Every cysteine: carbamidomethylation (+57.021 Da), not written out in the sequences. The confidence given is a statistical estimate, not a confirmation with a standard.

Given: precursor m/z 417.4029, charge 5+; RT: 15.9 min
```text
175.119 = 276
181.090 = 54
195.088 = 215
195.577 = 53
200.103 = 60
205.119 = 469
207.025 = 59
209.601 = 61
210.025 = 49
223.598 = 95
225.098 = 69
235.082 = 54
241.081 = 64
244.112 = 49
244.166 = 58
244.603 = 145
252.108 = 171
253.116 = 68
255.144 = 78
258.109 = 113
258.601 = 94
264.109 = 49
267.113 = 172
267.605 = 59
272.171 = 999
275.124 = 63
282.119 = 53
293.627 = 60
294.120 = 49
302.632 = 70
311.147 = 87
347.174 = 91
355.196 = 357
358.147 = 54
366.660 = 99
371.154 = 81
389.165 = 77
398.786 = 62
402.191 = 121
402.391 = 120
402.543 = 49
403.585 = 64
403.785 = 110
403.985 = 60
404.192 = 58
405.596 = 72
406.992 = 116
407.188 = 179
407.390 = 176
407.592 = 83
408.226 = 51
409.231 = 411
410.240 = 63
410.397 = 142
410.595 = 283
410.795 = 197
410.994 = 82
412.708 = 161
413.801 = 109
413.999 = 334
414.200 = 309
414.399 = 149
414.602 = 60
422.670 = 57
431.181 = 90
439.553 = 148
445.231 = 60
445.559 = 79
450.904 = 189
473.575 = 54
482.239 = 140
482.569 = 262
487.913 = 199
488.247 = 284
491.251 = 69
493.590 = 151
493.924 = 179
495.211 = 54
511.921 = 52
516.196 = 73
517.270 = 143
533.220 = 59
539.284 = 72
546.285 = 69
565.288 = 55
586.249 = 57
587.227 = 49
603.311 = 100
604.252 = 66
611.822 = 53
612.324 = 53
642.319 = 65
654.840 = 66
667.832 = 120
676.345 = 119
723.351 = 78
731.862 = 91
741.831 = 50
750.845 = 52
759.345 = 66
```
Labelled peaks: 175.119 -> y1, 272.171 -> y2, 409.231 -> y3, 205.119 -> y3(2+), 355.196 -> y6(2+), 412.708 -> y7(2+), 491.251 -> y8(2+), 611.822 -> y10(2+), 676.345 -> y11(2+), 252.108 -> b2, 389.165 -> b3, 195.088 -> b3(2+), 223.598 -> b4(2+), 533.220 -> b5, 267.113 -> b5(2+), 604.252 -> b6, 302.632 -> b6(2+), 366.660 -> b7(2+), 431.181 -> b8(2+), 495.211 -> b9(2+), 255.144 -> y2-NH3, 404.192 -> y7-NH3(2+), 539.284 -> y9-NH3(2+), 603.311 -> y10-NH3(2+), 667.832 -> y11-NH3(2+), 731.862 -> y12-NH3(2+), 235.082 -> b2-NH3, 371.154 -> b3-H2O, 516.196 -> b5-NH3, 258.109 -> b5-H2O(2+), 258.601 -> b5-NH3(2+), 586.249 -> b6-H2O, 587.227 -> b6-NH3, 293.627 -> b6-H2O(2+), 294.120 -> b6-NH3(2+), 358.147 -> b7-NH3(2+), 422.670 -> b8-NH3(2+), 413.801 -> prec-H2O(5+), 413.999 -> prec-NH3(5+), 200.103 -> internal AQ, 264.109 -> internal HGS-H2O, 275.124 -> internal HH, 282.119 -> internal HGS, 414.200 -> prec-NH3(5+) isotope, 414.399 -> prec-NH3(5+) 2nd isotope, 414.602 -> prec-NH3(5+) 3rd isotope, 612.324 -> y10(2+) isotope
Possible peptides: {"NHHGSAQEQLR[+0.9840]DGSRHPR": "low", "NHHGSAQEQLRDGSR[+0.9840]HPR": "low"}
Source protein: Filaggrin (FLG, P20930); Taxon: Homo sapiens; Observed mass: 2081.978 Da

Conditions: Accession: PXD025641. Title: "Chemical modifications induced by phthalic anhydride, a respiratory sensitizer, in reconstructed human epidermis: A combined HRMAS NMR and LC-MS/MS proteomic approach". The sample was obtained from Homo sapiens. The study examines how the respiratory sensitizer phthalic anhydride chemically modifies proteins in a reconstructed human epidermis model. Epidermis samples topically exposed to 13C-labelled phthalic anhydride were analysed by shotgun proteomics to find haptenated residues, alongside a control sample. Cleavage enzyme: trypsin. Instrument used: Q Exactive HF.